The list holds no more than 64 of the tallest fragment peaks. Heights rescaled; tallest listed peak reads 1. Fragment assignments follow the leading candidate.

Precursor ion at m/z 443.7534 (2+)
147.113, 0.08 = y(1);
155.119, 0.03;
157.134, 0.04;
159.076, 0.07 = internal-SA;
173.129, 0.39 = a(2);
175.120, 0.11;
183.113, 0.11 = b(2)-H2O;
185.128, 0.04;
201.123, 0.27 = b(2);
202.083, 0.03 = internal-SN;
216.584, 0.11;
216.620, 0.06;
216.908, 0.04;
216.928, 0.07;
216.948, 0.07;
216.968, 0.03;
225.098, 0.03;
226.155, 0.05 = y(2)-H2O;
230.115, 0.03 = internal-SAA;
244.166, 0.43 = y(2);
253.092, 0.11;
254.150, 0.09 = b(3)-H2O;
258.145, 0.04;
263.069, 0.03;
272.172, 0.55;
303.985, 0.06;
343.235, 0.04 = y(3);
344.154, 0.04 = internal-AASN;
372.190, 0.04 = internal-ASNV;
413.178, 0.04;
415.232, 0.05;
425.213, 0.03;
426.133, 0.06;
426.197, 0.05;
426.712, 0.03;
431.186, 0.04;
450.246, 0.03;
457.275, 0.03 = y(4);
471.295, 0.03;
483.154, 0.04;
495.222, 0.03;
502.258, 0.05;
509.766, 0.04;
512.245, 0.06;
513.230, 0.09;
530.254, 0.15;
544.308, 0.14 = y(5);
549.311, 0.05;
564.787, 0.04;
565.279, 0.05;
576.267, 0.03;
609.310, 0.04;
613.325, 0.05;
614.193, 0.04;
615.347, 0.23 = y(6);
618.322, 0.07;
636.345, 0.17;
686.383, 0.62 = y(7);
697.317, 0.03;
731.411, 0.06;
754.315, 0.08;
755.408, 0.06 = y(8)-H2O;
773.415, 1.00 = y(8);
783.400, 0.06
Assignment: ISAASNVPK, probability 99%
Molecular formula: C38H67N11O13
Mass error: +0.3 ppm
Cleavages seen: 8 of 8
Taxon: Bos taurus

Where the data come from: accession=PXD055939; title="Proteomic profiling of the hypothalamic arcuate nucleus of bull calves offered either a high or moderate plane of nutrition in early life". organism=Bos taurus. Conditions of this sample: material: hypothalamic arcuate nucleus. Protein digestion was performed with trypsin. The spectra come from Q Exactive HF, and fragmentation was by HCD.